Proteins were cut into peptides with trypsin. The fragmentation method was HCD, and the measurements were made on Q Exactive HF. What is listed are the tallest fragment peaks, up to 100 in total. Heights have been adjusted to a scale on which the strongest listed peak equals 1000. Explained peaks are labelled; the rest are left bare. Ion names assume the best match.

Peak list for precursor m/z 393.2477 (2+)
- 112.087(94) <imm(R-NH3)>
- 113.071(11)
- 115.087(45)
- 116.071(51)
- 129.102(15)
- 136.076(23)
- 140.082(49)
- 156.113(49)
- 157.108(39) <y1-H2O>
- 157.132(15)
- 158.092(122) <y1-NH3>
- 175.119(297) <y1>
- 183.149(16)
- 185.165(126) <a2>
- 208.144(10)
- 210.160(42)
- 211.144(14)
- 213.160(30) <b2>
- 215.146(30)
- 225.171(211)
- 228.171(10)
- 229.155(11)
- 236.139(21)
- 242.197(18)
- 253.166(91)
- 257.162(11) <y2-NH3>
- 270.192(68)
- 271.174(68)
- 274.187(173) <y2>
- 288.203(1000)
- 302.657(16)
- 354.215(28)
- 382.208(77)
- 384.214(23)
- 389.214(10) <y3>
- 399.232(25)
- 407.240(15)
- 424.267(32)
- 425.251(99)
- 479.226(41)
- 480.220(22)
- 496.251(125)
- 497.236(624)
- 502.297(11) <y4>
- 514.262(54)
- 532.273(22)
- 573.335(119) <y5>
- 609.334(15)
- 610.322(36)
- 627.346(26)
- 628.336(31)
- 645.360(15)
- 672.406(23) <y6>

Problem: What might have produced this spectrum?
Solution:
1. IVAIDVR | 0.99

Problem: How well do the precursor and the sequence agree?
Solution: The calculated m/z is 393.2476, so the error is +0.2 ppm.

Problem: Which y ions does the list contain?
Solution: y1, y2, y3, y4, y5 and y6.